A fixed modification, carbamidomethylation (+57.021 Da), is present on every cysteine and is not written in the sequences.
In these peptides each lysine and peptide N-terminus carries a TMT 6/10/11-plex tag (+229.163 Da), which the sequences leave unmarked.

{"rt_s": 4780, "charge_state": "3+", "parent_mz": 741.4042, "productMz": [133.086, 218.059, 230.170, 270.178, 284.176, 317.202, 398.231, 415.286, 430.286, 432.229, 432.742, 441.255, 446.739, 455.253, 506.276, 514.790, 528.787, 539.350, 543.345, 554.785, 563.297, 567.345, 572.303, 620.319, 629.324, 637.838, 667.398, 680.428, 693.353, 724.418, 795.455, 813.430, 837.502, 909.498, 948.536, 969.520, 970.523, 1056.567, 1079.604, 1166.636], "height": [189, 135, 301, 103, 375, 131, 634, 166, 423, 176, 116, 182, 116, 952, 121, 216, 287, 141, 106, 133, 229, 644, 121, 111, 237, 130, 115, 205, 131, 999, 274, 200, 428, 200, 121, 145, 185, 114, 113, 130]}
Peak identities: 230.170 is intact tag; 284.176 is b3²⁺; 317.202 is b1; 398.231 is b5²⁺; 415.286 is internal GK; 430.286 is b2; 446.739 is b6-NH3²⁺; 455.253 is b6²⁺; 528.787 is b7²⁺; 539.350 is a3; 543.345 is internal GKQ; 563.297 is b8-H2O²⁺; 567.345 is b3; 572.303 is b8²⁺; 620.319 is b9-H2O²⁺; 629.324 is b9²⁺; 667.398 is y3; 680.428 is b4; 693.353 is b10²⁺; 724.418 is y4; 795.455 is b5; 837.502 is y5; 909.498 is b6; 948.536 is y6-NH3; 1056.567 is b7; 1079.604 is y7; 1166.636 is y8
Leading candidate: SLHLDNFSNQIGKQY, probability 99%
Calculated mass: 2221.1897 Da
Precursor mass error: +0.5 ppm
Explained intensity: 79%
Observed mass: 2221.191 Da

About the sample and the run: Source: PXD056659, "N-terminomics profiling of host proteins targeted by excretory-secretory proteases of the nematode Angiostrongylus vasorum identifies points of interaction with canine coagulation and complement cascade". Species in the dataset: Canis lupus familiaris and Angiostrongylus vasorum. Sample details: material: serum; health: healthy; tmt channels: Angiostrongylus vasorum ESP-treated and PBS control, 5 dogs each; extract: post-polymer N-terminal peptides (TAILS). Digestion protease: trypsin. Instrument = Orbitrap Fusion Lumos; fragmentation = HCD.